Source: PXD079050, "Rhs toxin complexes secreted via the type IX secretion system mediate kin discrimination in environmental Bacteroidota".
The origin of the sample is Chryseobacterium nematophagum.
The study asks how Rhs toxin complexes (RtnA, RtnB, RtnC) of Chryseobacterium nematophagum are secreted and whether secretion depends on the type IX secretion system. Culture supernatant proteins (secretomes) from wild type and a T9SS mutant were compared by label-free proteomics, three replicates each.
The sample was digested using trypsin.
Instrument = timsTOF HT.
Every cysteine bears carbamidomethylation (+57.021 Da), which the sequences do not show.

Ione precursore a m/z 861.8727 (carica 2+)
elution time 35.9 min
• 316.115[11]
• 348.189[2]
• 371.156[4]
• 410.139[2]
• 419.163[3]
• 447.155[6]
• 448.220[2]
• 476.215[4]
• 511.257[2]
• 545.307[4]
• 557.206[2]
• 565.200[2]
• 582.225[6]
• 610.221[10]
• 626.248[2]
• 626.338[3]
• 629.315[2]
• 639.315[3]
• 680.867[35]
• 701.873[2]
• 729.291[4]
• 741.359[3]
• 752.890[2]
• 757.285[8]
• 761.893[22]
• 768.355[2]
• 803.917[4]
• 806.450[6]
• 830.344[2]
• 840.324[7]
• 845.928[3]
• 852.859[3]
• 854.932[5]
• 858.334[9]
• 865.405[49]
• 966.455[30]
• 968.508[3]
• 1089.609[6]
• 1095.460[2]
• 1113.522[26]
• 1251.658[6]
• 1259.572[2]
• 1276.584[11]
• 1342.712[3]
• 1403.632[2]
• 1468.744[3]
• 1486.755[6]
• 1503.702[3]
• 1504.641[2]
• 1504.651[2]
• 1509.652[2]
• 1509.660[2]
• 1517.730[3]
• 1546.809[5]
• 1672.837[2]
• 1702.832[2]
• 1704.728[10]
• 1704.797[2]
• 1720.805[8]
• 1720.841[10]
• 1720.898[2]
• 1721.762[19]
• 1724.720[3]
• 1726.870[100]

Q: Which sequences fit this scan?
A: AEDMYFTPEQYGGSK
Conf.: firm, 99%

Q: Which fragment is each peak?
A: [(316.115, "b3+"), (348.189, "y4+"), (410.139, "DMY internal"), (419.163, "a4+"), (447.155, "b4+"), (511.257, "y5+"), (557.206, "DMYF internal"), (582.225, "a5+"), (610.221, "b5+"), (639.315, "y6+"), (729.291, "a6+"), (757.285, "b6+"), (768.355, "y7+"), (830.344, "a7+"), (840.324, "b7-H2O+"), (852.859, "p-H2O++"), (858.334, "b7+"), (865.405, "y8+"), (966.455, "y9+"), (1113.522, "y10+"), (1259.572, "y11-NH3+"), (1276.584, "y11+"), (1504.641, "y13-H2O+")]